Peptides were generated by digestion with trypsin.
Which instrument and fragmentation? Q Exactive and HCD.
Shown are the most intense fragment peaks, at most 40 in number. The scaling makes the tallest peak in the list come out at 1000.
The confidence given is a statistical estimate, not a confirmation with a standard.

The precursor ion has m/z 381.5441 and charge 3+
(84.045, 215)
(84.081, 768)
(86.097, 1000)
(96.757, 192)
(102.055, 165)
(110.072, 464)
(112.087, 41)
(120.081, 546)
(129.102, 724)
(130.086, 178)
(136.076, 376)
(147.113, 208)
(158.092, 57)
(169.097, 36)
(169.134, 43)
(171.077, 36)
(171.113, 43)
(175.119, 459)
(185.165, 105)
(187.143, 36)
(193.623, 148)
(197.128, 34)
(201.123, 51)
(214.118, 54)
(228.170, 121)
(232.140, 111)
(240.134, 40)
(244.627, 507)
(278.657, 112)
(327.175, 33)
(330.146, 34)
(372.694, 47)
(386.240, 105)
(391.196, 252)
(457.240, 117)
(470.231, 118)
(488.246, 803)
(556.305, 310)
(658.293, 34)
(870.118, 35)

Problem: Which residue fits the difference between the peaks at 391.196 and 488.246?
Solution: For a gap of 97.050, the match is proline (P), with residue mass 97.053.

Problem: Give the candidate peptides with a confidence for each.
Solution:
1. VKNVDVPTDR (0.98)

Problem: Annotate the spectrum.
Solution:
84.081: imm K-NH3
112.087: imm R-NH3
158.092: y1-NH3
175.119: y1
228.170: b2
244.627: y4²⁺
278.657: b5²⁺
391.196: y3
457.240: int(KNVD)
470.231: y4-H2O
488.246: y4
556.305: b5

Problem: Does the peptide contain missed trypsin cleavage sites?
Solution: No cut occurred after K2, so the count is 1.

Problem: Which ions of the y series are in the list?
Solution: y1, y3 and y4.

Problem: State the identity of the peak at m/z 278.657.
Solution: The ion at m/z 278.657 is b5²⁺, corresponding to the first 5 residues (VKNVD), charge 2+.